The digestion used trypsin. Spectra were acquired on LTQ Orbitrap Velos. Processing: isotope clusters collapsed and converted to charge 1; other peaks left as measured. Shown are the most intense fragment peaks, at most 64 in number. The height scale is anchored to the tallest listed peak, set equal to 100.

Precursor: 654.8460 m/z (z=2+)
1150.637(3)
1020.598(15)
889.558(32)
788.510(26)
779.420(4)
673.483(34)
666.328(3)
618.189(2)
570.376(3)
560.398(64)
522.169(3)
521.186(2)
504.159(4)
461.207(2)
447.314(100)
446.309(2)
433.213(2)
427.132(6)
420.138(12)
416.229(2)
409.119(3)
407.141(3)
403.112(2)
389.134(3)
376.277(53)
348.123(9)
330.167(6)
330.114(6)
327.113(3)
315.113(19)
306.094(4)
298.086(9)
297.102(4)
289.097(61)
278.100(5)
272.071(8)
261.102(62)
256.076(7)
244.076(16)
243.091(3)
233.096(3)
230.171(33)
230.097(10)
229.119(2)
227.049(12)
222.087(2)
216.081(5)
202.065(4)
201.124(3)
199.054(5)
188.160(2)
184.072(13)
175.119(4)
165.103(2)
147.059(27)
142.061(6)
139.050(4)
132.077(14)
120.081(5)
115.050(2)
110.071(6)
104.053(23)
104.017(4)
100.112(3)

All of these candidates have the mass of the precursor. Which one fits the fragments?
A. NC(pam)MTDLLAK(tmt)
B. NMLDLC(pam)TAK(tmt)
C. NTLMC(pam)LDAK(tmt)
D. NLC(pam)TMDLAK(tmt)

Best fit: A
Ion matches (b and y): 10 for A, 2 for B, 2 for C and 3 for D.

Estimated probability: 0.99
Fragment annotation:
m/z 104.053: immonium M
m/z 201.124: internal DL-CO
m/z 229.119: internal DL
m/z 230.171: cleaved tag
m/z 233.096: internal MT
m/z 261.102: a(2)
m/z 272.071: b(2)-NH3
m/z 278.100: internal C(pam)M-CO
m/z 289.097: b(2)
m/z 306.094: internal C(pam)M
m/z 330.114: internal MTD-H2O
m/z 330.167: internal TDL
m/z 348.123: internal MTD
m/z 376.277: y(1)
m/z 389.134: internal C(pam)MT-H2O
m/z 403.112: b(3)-NH3
m/z 407.141: internal C(pam)MT
m/z 420.138: b(3)
m/z 447.314: y(2)
m/z 461.207: internal MTDL
m/z 504.159: b(4)-NH3
m/z 521.186: b(4)
m/z 522.169: internal C(pam)MTD
m/z 560.398: y(3)
m/z 673.483: y(4)
m/z 788.510: y(5)
m/z 889.558: y(6)
m/z 1020.598: y(7)